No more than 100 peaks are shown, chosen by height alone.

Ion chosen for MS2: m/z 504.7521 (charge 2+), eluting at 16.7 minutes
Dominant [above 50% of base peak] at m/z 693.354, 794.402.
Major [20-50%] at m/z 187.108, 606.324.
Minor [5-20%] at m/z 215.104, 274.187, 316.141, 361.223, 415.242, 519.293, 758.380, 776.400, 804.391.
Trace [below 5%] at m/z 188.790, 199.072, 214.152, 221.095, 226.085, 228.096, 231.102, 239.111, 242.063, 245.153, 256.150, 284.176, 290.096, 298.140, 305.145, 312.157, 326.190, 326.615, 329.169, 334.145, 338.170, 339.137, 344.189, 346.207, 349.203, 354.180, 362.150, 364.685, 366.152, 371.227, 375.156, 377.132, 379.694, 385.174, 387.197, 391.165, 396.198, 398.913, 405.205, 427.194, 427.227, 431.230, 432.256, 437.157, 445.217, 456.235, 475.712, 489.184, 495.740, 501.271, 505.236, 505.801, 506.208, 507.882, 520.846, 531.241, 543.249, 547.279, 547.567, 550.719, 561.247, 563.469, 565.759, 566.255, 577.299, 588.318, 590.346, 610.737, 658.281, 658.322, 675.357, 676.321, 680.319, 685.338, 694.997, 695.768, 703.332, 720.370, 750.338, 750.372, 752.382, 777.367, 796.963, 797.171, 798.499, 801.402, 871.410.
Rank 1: DVTSSSASVR (confidence 99%)
Modifications: none; Elemental formula: C39H69N13O18; Explained intensity: 60%; Cleavages seen: 7 of 9; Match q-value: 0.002; Protein match: Aldo-keto reductase family 7 member A3 (Akr7a3, P38918); Observed mass: 1007.490 Da; Peptide ends: one end was not made by the enzyme; Residues the ladder does not order: D1-V2, V9-R10
Peaks accounted for: 187.108 is a(2); 215.104 is b(2); 274.187 is y(2); 298.140 is b(3)-H2O; 338.170 is y(7)-H2O++; 344.189 is y(3)-NH3; 361.223 is y(3); 385.174 is b(4)-H2O; 432.256 is y(4); 495.740 is p-H2O++; 501.271 is y(5)-H2O; 519.293 is y(5); 588.318 is y(6)-H2O; 606.324 is y(6); 675.357 is y(7)-H2O; 676.321 is y(7)-NH3; 693.354 is y(7); 776.400 is y(8)-H2O; 777.367 is y(8)-NH3; 794.402 is y(8)

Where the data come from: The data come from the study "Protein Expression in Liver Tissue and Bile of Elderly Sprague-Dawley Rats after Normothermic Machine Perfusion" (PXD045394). Sample origin: Rattus norvegicus. Experimental condition: strain: Sprague-Dawley; material: liver tissue. Digestion protease: trypsin. Instrument of acquisition: impact II.